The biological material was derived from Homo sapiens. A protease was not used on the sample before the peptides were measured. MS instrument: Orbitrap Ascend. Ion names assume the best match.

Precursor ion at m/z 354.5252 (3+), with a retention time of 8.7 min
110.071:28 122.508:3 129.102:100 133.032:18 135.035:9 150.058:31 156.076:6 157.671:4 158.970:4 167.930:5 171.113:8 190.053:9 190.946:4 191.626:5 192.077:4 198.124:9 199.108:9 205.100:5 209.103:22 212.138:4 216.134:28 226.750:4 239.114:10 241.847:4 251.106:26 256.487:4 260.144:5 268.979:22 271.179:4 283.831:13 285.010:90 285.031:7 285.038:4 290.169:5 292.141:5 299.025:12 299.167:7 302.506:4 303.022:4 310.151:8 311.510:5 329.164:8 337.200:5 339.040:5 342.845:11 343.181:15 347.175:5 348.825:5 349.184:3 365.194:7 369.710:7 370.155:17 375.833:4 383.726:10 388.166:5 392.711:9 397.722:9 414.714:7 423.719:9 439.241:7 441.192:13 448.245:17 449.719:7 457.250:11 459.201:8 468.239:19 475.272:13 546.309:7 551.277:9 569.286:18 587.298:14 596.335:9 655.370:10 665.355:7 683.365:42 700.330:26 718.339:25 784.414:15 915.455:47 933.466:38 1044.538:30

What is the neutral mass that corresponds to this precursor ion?
By the relation M = (m/z − 1.00728) × 3, M is 1060.554 Da.

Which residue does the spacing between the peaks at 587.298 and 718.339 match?
The peaks are 131.041 apart, matching methionine (M) with residue mass 131.040.

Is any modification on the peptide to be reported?
No, there is none to report.

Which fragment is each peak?
150.058: y1 | 251.106: y2 | 388.166: y3 | 459.201: y4 | 587.298: y5 | 718.339: y6 | 423.719: y7^2 | 933.466: y8 | 216.134: b2 | 475.272: b4 | 370.155: y3-H2O | 441.192: y4-H2O | 569.286: y5-H2O | 700.330: y6-H2O | 414.714: y7-H2O^2 | 915.455: y8-H2O | 198.124: b2-H2O | 199.108: b2-NH3 | 397.722: b7-NH3^2 | 448.245: b8-NH3^2 | 292.141: AHT-H2O internal | 310.151: AHT internal | 329.164: SKM-H2O internal | 337.200: KAH internal | 347.175: SKM internal | 468.239: MKAH internal | 110.071: Imm-H

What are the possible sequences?
KSKMKAHTM
Conf.: almost certain
Not ruled out: none found